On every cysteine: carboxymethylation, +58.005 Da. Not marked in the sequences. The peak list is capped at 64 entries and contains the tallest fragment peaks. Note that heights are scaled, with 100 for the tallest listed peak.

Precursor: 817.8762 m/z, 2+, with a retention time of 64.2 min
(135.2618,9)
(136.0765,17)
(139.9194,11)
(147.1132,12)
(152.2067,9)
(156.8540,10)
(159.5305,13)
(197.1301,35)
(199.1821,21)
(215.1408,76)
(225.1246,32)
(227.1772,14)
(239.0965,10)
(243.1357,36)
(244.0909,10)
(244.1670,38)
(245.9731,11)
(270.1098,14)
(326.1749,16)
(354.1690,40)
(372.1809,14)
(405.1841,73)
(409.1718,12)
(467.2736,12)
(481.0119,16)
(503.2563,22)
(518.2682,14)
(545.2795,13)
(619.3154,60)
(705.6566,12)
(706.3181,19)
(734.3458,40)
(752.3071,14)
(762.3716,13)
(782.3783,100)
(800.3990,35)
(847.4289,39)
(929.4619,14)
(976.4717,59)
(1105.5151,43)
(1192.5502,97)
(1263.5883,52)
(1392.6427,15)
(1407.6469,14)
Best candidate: ELEASEELDTICPK
Probability correct: 0.99
Mods: only the fixed ones
Formula: C68H111N15O29S
Mass error: -0.9 ppm
Matched intensity: 60%
Cleavages seen: 12 of 13
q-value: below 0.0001
Source protein: Glutaredoxin-3 (Glrx3, Q9CQM9)
Location: 220-233
Protein's organism: Mus musculus
Measured neutral mass: 1633.738 Da
Identified fragments: y1 147.11 | a2 215.14 | b2-H2O 225.12 | b2 243.14 | y2 244.17 | b3-H2O 354.17 | b3 372.18 | y3 405.18 | y4 518.27 | y5 619.32 | y6 734.35 | y7 847.43 | y8 976.47 | y9 1105.52 | y10 1192.55 | y11 1263.59 | y12 1392.64

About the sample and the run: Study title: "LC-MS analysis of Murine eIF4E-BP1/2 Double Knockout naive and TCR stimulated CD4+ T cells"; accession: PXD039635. Sample from Mus musculus. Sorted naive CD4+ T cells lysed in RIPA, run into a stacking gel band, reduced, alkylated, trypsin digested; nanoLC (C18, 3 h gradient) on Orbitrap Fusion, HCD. The sample: material: CD4+ T cells. The digest was prepared with trypsin. Source instrument: Orbitrap Fusion.